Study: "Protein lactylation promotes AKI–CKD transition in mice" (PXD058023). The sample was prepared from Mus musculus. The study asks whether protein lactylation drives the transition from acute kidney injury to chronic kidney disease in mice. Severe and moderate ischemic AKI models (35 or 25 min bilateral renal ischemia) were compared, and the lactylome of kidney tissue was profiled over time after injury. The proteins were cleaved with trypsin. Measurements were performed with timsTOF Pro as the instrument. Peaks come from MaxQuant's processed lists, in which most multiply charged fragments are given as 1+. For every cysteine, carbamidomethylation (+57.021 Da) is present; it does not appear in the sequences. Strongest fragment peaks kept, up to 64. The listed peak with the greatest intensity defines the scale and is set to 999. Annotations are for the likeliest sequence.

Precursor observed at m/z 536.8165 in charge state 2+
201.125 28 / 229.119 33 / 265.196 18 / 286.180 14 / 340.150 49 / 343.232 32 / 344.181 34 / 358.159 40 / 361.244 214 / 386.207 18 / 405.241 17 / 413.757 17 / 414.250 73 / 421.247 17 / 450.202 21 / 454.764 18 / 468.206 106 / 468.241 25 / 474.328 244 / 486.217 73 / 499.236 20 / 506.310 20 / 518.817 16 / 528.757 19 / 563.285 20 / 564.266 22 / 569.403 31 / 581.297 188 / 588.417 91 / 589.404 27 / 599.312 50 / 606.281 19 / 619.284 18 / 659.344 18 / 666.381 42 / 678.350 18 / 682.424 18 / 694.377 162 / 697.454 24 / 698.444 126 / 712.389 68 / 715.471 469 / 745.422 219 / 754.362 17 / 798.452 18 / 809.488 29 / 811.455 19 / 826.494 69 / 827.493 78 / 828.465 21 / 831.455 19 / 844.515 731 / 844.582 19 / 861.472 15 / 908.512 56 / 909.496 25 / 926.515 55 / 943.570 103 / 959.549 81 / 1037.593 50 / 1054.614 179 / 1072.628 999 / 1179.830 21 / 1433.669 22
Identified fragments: 1072.628 (precursor), 844.515 (y6), 715.471 (y5), 474.328 (y3), 361.244 (y2), 581.297 (b5-H2O), 694.377 (b6-H2O), 698.444 (y5-NH3), 468.206 (b4-H2O), 943.570 (y7), 827.493 (y6-NH3), 414.250 (y6-NH3++), 486.217 (b4), 826.494 (y6-H2O), 712.389 (b6), 908.512 (b7-H2O), 926.515 (b7), 599.312 (b5), 340.150 (b3-H2O), 358.159 (b3), 229.119 (b2), 343.232 (y2-H2O), 569.403 (y4-H2O), 201.125 (a2), 909.496 (b7-NH3), 454.764 (b7-H2O++), 413.757 (y6-H2O++)
Proposed sequence: EVEQLIK(+86.04)K
Match probability: 90%
Runners-up: nothing close
Calculated mass: 1071.6176 Da | Bond coverage: 7 of 7 | Source protein: Proteasome subunit alpha type-4 (Psma4, Q9R1P0) | Residues: 232-239 | Protein's organism: Mus musculus | Observed mass: 1071.618 Da | Stretches of unproven order: none